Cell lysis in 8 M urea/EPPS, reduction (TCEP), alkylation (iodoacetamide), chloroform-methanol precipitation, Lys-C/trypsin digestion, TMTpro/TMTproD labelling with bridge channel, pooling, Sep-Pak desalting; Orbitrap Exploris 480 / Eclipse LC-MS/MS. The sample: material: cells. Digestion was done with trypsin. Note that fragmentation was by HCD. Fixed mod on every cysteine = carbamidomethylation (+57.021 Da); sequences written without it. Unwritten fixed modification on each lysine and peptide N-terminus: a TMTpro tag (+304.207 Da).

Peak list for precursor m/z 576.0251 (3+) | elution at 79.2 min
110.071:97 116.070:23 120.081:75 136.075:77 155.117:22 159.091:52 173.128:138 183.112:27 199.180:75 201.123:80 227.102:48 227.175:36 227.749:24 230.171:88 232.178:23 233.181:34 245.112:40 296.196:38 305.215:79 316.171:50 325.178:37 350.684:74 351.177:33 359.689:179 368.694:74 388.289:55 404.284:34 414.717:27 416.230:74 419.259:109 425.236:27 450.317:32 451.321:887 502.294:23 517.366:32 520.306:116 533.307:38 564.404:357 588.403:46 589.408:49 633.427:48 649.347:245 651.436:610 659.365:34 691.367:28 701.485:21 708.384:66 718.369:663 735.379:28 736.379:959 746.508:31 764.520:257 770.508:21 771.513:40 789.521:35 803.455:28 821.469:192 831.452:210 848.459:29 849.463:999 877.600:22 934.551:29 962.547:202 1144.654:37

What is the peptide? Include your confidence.
NTESLILSLK - 99%

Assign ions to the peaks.
173.13: internal SL-CO
183.11: internal SL-H2O
199.18: internal LI-CO
201.12: internal SL
227.18: internal LI
305.22: tag ion
419.26: b1
451.32: y1
502.29: b2-H2O
520.31: b2
564.40: y2
633.43: y3-H2O
649.35: b3
651.44: y3
708.38: a4
718.37: b4-H2O
736.38: b4
746.51: y4-H2O
764.52: y4
821.47: a5
831.45: b5-H2O
849.46: b5
877.60: y5
934.55: a6
962.55: b6
1144.65: b8-H2O

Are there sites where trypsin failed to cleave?
Missed sites: 0.

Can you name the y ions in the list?
y1, y2, y3, y4 and y5.

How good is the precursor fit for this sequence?
Calc. m/z 576.0251, error +0.1 ppm.